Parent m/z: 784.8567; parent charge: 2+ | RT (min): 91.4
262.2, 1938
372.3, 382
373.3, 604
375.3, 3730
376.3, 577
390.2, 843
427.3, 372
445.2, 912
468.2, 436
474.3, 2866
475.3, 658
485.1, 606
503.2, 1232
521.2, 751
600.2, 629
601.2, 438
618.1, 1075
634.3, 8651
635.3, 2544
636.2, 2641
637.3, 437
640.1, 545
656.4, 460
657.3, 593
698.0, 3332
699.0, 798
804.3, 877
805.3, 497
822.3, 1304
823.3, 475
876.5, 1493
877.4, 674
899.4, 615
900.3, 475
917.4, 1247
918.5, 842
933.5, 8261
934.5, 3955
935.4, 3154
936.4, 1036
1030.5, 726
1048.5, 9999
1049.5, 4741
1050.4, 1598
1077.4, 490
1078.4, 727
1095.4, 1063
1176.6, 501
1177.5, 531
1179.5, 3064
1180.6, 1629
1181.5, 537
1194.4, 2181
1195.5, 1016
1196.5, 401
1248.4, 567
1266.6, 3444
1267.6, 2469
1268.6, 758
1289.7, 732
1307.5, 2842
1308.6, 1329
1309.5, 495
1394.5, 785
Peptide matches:
#1 SSQSMDGELC(cam)VISR: very strong, 99%
Share of listed intensity explained: 84%
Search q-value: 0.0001
Species: Bdellovibrio bacteriovorus
Measured neutral mass: 1567.699 Da
Order not fixed by the main ion series: S13-R14
What each peak is: {"y2": 262.2, "b4-18": 372.3, "y3": 375.3, "y3 M+1": 376.3, "b4": 390.2, "y4": 474.3, "y4 M+1": 475.3, "b5-18": 503.2, "b5": 521.2, "b6-18": 618.1, "y5": 634.3, "y5 M+1": 635.3, "b6": 636.2, "b6 M+1": 637.3, "y12^2": 698.0, "b8-18": 804.3, "b8": 822.3, "b8 M+1": 823.3, "y7": 876.5, "y7 M+1": 877.4, "b9-18": 917.4, "b9-18 M+1": 918.5, "y8": 933.5, "y8 M+1": 934.5, "y9-18": 1030.5, "y9": 1048.5, "y9 M+1": 1049.5, "b10-18": 1077.4, "b10-17": 1078.4, "b10": 1095.4, "b11-18": 1176.6, "b11-17": 1177.5, "y10": 1179.5, "y10 M+1": 1180.6, "b11": 1194.4, "b11 M+1": 1195.5, "y11": 1266.6, "y11 M+1": 1267.6, "b12-18": 1289.7, "b12": 1307.5, "b12 M+1": 1308.6}

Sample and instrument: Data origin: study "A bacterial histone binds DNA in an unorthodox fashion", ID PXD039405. Sample conditions: organism: Bdellovibrio bacteriovorus; material: cells; extract: sucrose gradient top fraction (soluble cytosolic proteins); method: LTQ Orbitrap Velos, CID, 120 min stepped gradient. Cleavage enzyme: trypsin. Tandem mass spectra were obtained by CID. Fragments were measured at unit resolution, so match them within 0.5 m/z.